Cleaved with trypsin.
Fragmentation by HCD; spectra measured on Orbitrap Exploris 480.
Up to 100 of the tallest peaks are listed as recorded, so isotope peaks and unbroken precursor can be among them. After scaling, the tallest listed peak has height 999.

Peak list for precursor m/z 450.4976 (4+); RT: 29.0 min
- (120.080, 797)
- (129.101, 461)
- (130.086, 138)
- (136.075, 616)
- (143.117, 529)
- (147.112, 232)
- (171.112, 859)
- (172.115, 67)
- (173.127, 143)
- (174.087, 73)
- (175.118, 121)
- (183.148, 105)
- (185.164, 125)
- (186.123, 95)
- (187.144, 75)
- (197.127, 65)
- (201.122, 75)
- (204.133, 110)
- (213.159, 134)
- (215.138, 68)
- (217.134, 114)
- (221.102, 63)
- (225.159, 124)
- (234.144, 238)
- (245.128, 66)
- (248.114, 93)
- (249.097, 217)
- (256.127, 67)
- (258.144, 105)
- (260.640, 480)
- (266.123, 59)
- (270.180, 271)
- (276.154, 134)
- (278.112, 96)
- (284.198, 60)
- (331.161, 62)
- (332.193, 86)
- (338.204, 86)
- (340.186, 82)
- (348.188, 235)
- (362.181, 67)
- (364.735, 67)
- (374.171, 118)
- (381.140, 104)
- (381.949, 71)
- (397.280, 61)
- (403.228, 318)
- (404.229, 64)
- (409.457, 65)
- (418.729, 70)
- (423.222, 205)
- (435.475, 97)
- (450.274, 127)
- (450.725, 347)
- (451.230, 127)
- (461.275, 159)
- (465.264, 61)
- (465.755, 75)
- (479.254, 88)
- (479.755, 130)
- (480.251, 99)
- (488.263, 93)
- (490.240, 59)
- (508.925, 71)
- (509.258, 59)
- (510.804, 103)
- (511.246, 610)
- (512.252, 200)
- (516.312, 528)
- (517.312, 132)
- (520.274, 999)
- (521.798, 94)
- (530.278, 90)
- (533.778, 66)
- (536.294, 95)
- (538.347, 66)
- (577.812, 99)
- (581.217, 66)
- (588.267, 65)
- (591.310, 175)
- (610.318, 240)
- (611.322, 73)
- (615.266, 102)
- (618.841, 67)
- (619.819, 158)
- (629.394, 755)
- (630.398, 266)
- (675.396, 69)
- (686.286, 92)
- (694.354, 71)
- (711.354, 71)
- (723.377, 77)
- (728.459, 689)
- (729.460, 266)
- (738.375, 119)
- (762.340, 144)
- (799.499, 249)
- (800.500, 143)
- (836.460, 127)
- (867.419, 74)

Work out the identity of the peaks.
y1 +K 147.11, y2 +S 234.14, y3 +N 348.19, y4 +Y 511.25, y4++ 256.13, y5 +V 610.32, b2 +QH 266.12, b8++ 488.26, y1-H2O 129.10, y1-NH3 130.09, y3-NH3 331.16, b2-H2O 248.11, b2-NH3 249.10, b3-NH3 362.18, b4-H2O 490.24, b8-H2O++ 479.25, b8-NH3++ 479.76, b9-NH3++ 536.29, int. PLE 340.19, imm Y 136.08, y4 M+1 512.25, y5 M+1 611.32

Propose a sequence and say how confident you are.
QHIEKPLEITVYNSK, 0.99

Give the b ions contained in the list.
b2 and b8.

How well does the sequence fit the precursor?
That is an error of -0.7 ppm, since the calculated m/z is 450.4979.